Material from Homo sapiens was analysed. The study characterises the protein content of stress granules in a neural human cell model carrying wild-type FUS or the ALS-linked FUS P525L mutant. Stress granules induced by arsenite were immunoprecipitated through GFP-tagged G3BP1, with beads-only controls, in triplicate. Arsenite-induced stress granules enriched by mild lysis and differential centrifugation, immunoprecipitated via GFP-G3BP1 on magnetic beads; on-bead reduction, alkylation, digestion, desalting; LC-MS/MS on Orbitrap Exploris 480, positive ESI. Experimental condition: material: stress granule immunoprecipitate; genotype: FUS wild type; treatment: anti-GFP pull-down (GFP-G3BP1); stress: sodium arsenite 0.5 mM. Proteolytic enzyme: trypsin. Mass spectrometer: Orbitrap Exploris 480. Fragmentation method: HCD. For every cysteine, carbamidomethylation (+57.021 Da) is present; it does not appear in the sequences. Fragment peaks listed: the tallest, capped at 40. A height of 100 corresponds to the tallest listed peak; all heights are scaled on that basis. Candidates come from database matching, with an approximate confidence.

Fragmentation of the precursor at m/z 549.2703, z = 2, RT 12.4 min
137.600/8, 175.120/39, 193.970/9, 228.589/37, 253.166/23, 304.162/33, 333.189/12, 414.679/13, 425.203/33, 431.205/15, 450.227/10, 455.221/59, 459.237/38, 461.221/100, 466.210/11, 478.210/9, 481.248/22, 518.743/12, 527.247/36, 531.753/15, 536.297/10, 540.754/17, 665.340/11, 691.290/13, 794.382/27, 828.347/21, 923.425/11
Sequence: LRHEEEER
Conf.: confident
Runners-up: none found
PTMs: none; Formula: C44H72N16O17; Calculated mass: 1096.5261 Da; Explained intensity: 34%; Backbone bonds with an ion: 6 of 7; Source protein: GRB10-interacting GYF protein 2 (GIGYF2, Q6Y7W6); Taxon: Homo sapiens; Neutral mass: 1096.526 Da; Stretches of unproven order: L1-R2
Explained peaks:
175.120 y1+
253.166 b2-NH3+
304.162 y2+
414.679 y6++
536.297 b4+
540.754 prec-NH3++
665.340 b5+
691.290 y5+
794.382 b6+
828.347 y6+
923.425 b7+